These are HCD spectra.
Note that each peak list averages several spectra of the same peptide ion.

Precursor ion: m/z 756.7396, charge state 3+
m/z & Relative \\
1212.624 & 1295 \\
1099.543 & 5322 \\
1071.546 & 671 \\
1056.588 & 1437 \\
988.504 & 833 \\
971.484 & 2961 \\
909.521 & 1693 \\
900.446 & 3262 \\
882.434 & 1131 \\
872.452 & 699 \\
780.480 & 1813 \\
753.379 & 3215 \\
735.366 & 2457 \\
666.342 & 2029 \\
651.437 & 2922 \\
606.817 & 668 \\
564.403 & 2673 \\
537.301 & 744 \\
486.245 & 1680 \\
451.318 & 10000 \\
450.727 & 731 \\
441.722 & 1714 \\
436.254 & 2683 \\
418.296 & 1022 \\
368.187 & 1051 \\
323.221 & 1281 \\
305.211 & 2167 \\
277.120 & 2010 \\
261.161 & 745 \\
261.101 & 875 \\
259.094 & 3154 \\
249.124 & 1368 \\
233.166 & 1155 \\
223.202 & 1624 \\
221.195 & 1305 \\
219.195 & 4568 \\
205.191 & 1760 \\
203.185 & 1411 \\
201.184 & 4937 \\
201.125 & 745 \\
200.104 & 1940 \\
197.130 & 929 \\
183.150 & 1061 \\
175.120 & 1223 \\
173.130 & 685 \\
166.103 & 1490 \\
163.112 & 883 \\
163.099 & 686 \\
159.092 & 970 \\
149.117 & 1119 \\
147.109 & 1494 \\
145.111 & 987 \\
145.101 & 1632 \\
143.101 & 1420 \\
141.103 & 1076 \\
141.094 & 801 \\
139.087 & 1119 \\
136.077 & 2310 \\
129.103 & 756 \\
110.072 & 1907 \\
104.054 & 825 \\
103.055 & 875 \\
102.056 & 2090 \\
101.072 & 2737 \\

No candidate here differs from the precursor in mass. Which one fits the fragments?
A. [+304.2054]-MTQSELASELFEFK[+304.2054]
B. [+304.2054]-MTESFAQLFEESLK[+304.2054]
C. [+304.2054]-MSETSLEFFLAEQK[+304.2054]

B = [+304.2054]-MTESFAQLFEESLK[+304.2054]. Matching the b and y ions to the spectrum gives 3 for A, 14 for B and 3 for C.

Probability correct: 99%
Interpreted peaks:
| m/z | ion |
|---|---|
| 451.318 | y1+ +K[+304.2054] |
| 564.403 | y2+ +L |
| 651.437 | y3+ +S |
| 780.480 | y4+ +E |
| 909.521 | y5+ +E |
| 1056.588 | y6+ +F |
| 436.254 | b1+ +[+304.2054]-M |
| 537.301 | b2+ +T |
| 666.342 | b3+ +E |
| 753.379 | b4+ +S |
| 900.446 | b5+ +F |
| 971.484 | b6+ +A |
| 1099.543 | b7+ +Q |
| 1212.624 | b8+ +L |
| 735.366 | b4-H2O+ |
| 882.434 | b5-H2O+ |
| 872.452 | a5+ |
| 1071.546 | a7+ |
| 173.130 | int SL-CO |
| 200.104 | int AQ |
| 201.125 | int SL |
| 233.166 | int LF-CO |
| 249.124 | int FE-CO |
| 259.094 | int EE |
| 261.161 | int LF |
| 277.120 | int FE |
| 101.072 | immonium Q |
| 102.056 | immonium E |
| 104.054 | immonium M |
| 305.211 | tag ion |